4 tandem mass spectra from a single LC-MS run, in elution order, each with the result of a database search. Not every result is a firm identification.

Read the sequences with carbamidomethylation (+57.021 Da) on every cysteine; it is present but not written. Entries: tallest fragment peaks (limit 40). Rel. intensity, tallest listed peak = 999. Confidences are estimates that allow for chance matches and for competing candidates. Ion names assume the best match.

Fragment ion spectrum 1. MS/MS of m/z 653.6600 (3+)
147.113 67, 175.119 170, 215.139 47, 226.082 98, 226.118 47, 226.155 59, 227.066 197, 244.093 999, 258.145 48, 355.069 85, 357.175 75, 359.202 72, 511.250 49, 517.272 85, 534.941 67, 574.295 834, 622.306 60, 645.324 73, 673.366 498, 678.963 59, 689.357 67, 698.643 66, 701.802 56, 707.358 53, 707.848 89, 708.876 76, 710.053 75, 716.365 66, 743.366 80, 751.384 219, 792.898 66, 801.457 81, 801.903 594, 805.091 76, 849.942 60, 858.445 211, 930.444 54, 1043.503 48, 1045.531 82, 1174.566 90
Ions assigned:
175.119  y1
215.139  int IT
226.082  b2-H2O
227.066  b2-NH3
244.093  b2
258.145  int KE
357.175  b3
359.202  y3
511.250  b5-H2O
517.272  y5
534.941  y15+++
574.295  y6
673.366  y7
707.358  y13-NH3++
751.384  y14++
792.898  y15-H2O++
801.457  y8
801.903  y15++
849.942  y16-NH3++
858.445  y16++
1043.503  b9
1045.531  y10
1174.566  y11
Candidates, best first: {"DQITAQKEEDKVGGTPSR": 0.90}
Backbone bonds with an ion: 12 of 17 | Precursor neutral mass: 1957.958 Da

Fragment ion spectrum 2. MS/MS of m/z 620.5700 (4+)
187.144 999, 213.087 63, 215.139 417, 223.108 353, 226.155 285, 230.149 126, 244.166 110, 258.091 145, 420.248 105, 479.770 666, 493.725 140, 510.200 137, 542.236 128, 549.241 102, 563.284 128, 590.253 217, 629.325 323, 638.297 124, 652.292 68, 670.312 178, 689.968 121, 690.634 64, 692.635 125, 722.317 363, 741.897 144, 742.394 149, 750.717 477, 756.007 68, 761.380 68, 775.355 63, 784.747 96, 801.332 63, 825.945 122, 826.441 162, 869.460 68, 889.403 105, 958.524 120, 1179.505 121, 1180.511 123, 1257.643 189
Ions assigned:
230.149  b2
420.248  y4
479.770  y9++
629.325  y12++
741.897  y14++
742.394  y14++ iso1
750.717  y22+++
761.380  b15++
825.945  y16++
826.441  y16++ iso1
869.460  y17++
958.524  y9
1257.643  y12
Candidates, best first: {"KTPDGN(+0.98)KSPAPKPSDLRPGDVSSK": 0.85}
Backbone bonds with an ion: 7 of 23 | Precursor neutral mass: 2478.251 Da

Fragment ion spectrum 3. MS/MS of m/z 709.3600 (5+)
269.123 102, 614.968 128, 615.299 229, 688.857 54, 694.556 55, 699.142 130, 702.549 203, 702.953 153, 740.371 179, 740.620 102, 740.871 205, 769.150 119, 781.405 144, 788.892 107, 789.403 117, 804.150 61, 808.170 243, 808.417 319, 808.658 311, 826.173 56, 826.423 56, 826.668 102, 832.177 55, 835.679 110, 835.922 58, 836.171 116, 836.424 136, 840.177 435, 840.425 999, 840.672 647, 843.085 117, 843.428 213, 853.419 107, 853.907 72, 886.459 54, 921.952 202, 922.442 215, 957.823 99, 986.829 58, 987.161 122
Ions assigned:
614.968  y17+++
615.299  y17+++ iso1
688.857  y13++
788.892  y15++
843.085  y24+++
853.419  y16++
921.952  y17++
957.823  y27+++
986.829  y28+++
987.161  y28+++ iso1
Candidates, best first: {"GQGAGTLSTDKGESLGIKHEEAPGHRPTTNPNASK": 0.60}
Precursor neutral mass: 3541.764 Da

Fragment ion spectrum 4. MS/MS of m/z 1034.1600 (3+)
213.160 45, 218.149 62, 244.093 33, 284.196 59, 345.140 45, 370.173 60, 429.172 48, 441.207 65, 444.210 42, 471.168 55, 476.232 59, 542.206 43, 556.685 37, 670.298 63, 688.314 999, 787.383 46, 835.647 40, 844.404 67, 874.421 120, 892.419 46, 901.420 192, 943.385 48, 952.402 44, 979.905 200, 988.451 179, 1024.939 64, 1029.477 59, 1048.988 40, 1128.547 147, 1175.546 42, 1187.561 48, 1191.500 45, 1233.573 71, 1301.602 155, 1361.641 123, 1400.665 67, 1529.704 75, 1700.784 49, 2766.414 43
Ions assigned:
218.149  y2
244.093  int DQ
345.140  int TDQ
444.210  int QVTD
471.168  int PDEE
476.232  y4
542.206  int PDEEA
670.298  y6-H2O
688.314  y6
787.383  y7
844.404  b7
874.421  y8
901.420  b8
988.451  y9
1029.477  b9
1128.547  b10
1187.561  y11
1301.602  y12
1400.665  y13
1529.704  y14
1700.784  b15
Candidates, best first: {"KQEEESLGQVTDQVEVNAQNSVPDEEAK": 0.99}
Backbone bonds with an ion: 14 of 27 | Precursor neutral mass: 3099.458 Da

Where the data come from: The sample analysed here came from Homo sapiens. Sequential extraction of vein tissue: 0.5 M NaCl, 0.08% SDS, 4 M guanidine hydrochloride; in-solution tryptic digest; nanoLC-MS/MS on Q Exactive Plus, data-dependent acquisition. The sample: material: saphenous vein tissue; clinical group: varicose vein; extract: 0.5 M NaCl extract. Ion dissociation was performed by HCD.